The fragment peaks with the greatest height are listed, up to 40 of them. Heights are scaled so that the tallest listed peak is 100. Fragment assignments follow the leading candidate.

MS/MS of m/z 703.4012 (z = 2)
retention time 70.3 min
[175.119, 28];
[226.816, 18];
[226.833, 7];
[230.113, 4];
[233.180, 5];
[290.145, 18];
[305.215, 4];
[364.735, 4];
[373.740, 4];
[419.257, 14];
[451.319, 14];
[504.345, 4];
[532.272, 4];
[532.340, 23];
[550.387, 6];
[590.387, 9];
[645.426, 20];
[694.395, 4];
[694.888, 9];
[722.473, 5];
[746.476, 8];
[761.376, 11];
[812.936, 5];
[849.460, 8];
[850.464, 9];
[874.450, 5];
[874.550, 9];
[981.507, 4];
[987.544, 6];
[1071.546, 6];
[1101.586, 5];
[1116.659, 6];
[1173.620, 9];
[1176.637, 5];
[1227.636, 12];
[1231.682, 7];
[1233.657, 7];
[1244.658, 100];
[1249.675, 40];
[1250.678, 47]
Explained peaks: 175.119 (y1); 290.145 (y2); 305.215 (cleaved tag); 419.257 (b1); 504.345 (a2); 532.272 (y4); 532.340 (b2); 645.426 (b3); 694.395 (p-18(2+)); 694.888 (p-17(2+)); 746.476 (b4); 761.376 (y6); 987.544 (y8); 1116.659 (b7); 1231.682 (b8)
ID: (+304.21)-NLITQLEDR
Conf.: 0.99
Modified residues: a TMTpro tag on the N-terminus | Chemical formula: C54[13C]7H105N15[15N]2O20 | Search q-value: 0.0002 | Source protein: D-alanyl-D-alanine carboxypeptidease, putative (Bd1951, Q6MLQ6) | Location: 9-17

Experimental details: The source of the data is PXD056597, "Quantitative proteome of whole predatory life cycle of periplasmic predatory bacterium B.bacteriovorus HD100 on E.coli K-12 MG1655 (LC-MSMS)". Taxonomy: Bdellovibrio bacteriovorus HD100. Experimental condition: strain: HD100 and K-12 MG1655; material: cell pellet; genotype: wild type; medium: Ca/HEPES buffer. Protease for the digest: trypsin. Instrument: Orbitrap Fusion Lumos.